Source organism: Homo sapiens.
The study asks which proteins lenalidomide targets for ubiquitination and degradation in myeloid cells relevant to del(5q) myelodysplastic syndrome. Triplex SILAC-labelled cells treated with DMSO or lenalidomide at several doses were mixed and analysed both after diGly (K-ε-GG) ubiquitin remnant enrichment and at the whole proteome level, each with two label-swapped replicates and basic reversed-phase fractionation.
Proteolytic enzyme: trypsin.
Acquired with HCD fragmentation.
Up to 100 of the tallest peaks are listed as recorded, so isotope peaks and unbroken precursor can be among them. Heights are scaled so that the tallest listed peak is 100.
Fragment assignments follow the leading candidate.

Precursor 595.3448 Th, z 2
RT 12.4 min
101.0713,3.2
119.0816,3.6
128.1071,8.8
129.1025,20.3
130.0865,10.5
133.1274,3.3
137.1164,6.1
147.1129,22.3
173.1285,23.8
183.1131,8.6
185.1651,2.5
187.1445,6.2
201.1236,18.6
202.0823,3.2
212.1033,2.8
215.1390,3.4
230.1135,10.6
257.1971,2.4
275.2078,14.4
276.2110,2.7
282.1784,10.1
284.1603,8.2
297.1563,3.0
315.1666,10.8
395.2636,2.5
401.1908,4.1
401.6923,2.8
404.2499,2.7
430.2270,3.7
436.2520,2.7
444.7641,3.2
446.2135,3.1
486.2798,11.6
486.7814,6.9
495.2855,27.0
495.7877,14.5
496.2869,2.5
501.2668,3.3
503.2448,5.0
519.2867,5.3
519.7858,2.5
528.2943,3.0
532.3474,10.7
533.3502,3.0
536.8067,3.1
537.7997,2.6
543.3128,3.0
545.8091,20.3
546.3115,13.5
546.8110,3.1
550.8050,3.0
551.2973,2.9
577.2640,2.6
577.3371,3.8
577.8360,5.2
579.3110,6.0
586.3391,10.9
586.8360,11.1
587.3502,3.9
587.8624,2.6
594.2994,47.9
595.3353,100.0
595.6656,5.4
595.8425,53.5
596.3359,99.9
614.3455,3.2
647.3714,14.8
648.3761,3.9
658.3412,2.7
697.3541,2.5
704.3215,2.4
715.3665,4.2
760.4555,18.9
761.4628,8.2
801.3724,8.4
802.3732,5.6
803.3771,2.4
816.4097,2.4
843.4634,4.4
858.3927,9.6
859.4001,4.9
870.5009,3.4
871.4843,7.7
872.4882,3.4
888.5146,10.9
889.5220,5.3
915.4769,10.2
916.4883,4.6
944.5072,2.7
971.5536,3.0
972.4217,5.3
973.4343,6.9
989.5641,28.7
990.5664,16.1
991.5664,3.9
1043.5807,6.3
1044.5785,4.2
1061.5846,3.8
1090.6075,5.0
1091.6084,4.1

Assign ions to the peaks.
147.1129	y1
275.2078	y2
404.2499	y3
532.3474	y4
647.3714	y5
760.4555	y6
888.5146	y7
444.7641	y7^2+
989.5641	y8
495.2855	y8^2+
1090.6075	y9
545.8091	y9^2+
201.1236	b2
430.2270	b4
543.3128	b5
658.3412	b6
915.4769	b8
1043.5807	b9
129.1025	y1-H2O
130.0865	y1-NH3
257.1971	y2-H2O
870.5009	y7-H2O
871.4843	y7-NH3
436.2520	y7-NH3^2+
971.5536	y8-H2O
486.2798	y8-H2O^2+
536.8067	y9-H2O^2+
183.1131	b2-H2O
284.1603	b3-H2O
173.1285	a2
586.3391	p-H2O^2+
586.8360	p-NH3^2+
212.1033	internal TQ-H2O
230.1135	internal TQ
501.2668	internal DKEK
101.0713	immonium Q
276.2110	y2 13C
486.7814	y8-H2O^2+ 13C
495.7877	y8^2+ 13C
496.2869	y8^2+ 13C2
533.3502	y4 13C
546.3115	y9^2+ 13C
546.8110	y9^2+ 13C2
648.3761	y5 13C
761.4628	y6 13C
872.4882	y7-NH3 13C
889.5220	y7 13C
916.4883	b8 13C
990.5664	y8 13C
991.5664	y8 13C2
1044.5785	b9 13C
1091.6084	y9 13C

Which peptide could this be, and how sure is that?
- VTTQIDKEKK (99%)

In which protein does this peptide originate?
STE20-like serine/threonine-protein kinase (SLK, Q9H2G2), residues 675 to 684.

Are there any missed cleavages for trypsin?
2, located after K7 and K9.

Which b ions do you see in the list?
b2, b4, b5, b6, b8 and b9.